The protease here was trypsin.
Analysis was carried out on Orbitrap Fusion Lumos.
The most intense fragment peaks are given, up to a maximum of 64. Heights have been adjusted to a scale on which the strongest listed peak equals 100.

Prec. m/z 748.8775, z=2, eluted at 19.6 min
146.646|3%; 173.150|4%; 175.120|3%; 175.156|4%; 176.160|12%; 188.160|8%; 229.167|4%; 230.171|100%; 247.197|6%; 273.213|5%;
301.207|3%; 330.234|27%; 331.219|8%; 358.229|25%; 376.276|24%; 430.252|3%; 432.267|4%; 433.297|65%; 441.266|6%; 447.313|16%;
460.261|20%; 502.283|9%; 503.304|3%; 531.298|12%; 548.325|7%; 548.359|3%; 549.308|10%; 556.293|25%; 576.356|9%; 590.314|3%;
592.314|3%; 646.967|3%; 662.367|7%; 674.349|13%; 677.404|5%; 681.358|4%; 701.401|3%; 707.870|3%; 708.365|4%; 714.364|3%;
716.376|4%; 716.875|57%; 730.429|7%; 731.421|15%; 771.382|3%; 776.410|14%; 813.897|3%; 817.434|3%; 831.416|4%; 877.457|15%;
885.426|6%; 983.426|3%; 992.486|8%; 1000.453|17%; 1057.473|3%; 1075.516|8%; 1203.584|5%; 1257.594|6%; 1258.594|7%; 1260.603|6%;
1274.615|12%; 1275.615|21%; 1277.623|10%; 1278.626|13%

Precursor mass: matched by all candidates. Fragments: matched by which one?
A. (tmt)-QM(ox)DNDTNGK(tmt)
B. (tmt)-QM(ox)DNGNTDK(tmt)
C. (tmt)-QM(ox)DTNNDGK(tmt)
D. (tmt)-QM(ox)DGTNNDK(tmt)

Answer C: (tmt)-QM(ox)DTNNDGK(tmt). Matching the b and y ions to the spectrum gives 5 for A, 4 for B, 8 for C and 4 for D.

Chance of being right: 0.99
Matched peaks:
* 376.276 = y1
* 433.297 = y2
* 548.325 = y3
* 662.367 = y4
* 776.410 = y5
* 877.457 = y6
* 992.486 = y7
* 358.229 = b1
* 531.298 = y3-NH3
* 1075.516 = y8-CH4SO
* 441.266 = b2-CH4SO
* 556.293 = b3-CH4SO
* 771.382 = b5-CH4SO
* 885.426 = b6-CH4SO
* 1000.453 = b7-CH4SO
* 1057.473 = b8-CH4SO
* 330.234 = a1
* 716.875 = parent-CH4SO(2+)
* 230.171 = cleaved tag